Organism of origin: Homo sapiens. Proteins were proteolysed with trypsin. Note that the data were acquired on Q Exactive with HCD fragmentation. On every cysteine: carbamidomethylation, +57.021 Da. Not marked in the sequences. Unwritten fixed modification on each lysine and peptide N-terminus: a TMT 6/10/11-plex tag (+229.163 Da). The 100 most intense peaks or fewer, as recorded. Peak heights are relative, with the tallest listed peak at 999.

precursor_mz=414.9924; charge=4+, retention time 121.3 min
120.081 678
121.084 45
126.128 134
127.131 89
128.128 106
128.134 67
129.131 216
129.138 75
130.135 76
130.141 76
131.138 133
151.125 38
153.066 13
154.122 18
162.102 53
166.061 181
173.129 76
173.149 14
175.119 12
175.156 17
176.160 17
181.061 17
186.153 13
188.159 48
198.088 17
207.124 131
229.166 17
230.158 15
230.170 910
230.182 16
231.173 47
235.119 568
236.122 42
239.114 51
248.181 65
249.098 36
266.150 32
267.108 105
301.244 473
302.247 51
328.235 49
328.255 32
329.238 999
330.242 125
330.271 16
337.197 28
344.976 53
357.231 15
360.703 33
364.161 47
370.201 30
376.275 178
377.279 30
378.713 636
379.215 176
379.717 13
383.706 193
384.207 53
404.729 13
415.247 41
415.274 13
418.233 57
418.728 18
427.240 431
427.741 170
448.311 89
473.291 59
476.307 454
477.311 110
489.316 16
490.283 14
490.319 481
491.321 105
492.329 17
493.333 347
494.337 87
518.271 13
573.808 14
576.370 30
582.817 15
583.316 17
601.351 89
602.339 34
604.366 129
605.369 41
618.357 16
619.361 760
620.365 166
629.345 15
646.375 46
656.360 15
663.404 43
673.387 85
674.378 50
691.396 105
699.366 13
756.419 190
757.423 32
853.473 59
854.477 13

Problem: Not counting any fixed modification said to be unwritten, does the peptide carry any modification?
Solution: No modifications to list.

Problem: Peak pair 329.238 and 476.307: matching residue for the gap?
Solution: gap=147.069; residue=phenylalanine (F); residue mass=147.068

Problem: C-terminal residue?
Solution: Lysine (K).

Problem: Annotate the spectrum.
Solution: y1+ +K at 376.275, y2+ +N at 490.319, y3+ +E at 619.361, y4+ +H at 756.419, y4++ at 378.713, y5+ +P at 853.473, y5++ at 427.240, b1+ +V at 329.238, b2+ +F at 476.307, b3+ +Q at 604.366, b4+ +S at 691.396, y2-NH3+ at 473.291, y3-H2O+ at 601.351, y3-NH3+ at 602.339, y4-NH3++ at 370.201, y5-H2O++ at 418.233, y5-NH3++ at 418.728, y8-NH3++ at 582.817, b4-H2O+ at 673.387, a1+ at 301.244, a2+ at 448.311, a3+ at 576.370, a4+ at 663.404, int(PH-CO) at 207.124, int(PH) at 235.119, int(HE-CO) at 239.114, int(HE-H2O) at 249.098, int(HE) at 267.108, int(PHE) at 364.161, imm. F at 120.081, whole tag at 230.170, reporter ion at 126.128, reporter ion at 127.131, reporter ion at 128.128, reporter ion at 128.134, reporter ion at 129.131, reporter ion at 129.138, reporter ion at 130.135, reporter ion at 130.141, reporter ion at 131.138, imm. F isotope at 121.084, whole tag isotope at 231.173, int(PH) isotope at 236.122, a1+ isotope at 302.247, b1+ isotope at 330.242, y1+ isotope at 377.279, y4++ isotope at 379.215, y4++ 2nd isotope at 379.717, y5++ isotope at 427.741, b2+ isotope at 477.311, y2+ isotope at 491.321, y2+ 2nd isotope at 492.329, y8-NH3++ isotope at 583.316, b3+ isotope at 605.369, y3+ isotope at 620.365, y4+ isotope at 757.423, y5+ isotope at 854.477

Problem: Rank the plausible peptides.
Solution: VFQSLPHENK
Match probability: 99%